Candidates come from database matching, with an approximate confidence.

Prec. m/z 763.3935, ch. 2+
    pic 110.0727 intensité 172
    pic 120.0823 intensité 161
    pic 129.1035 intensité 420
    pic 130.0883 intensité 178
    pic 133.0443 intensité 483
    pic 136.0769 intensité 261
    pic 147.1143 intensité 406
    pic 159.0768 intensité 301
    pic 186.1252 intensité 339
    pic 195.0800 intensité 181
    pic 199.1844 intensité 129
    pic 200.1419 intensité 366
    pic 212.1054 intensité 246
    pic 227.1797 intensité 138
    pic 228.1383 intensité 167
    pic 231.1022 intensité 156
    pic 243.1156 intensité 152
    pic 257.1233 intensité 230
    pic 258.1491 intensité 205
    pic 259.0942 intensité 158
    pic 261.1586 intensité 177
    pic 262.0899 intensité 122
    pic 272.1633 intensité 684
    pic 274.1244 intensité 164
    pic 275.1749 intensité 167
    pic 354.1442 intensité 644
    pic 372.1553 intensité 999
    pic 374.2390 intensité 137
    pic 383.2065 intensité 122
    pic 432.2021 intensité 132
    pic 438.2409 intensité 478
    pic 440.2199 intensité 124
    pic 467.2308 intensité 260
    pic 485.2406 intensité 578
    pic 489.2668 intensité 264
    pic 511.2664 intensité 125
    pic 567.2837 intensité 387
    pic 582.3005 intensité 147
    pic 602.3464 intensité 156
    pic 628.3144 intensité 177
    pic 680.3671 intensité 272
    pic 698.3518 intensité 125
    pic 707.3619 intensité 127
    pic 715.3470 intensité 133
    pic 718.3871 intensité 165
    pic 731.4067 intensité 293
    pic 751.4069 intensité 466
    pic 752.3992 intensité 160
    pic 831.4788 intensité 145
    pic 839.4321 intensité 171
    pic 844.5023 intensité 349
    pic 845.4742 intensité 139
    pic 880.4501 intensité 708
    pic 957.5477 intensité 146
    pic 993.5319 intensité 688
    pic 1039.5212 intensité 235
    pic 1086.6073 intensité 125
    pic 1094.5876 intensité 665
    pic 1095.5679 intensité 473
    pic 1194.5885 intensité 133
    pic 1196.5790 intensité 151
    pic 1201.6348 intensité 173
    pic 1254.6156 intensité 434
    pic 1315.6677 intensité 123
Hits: {"AGQMVTVWAAGAGVAH": 0.65}
Precursor neutral mass: 1524.772 Da
Assignments: 110.0727 -> imm H, 257.1233 -> b3, 383.2065 -> y4, 511.2664 -> y6, 582.3005 -> y7, 839.4321 -> y9, 1039.5212 -> y11

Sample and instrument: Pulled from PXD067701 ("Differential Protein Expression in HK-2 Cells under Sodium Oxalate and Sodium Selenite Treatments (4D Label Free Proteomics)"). Sample origin: Homo sapiens. Sample details: strain: HK-2; material: cells. Enzymatic digestion was performed using trypsin. The mass spectrometer used was Q Exactive, with HCD as the fragmentation method.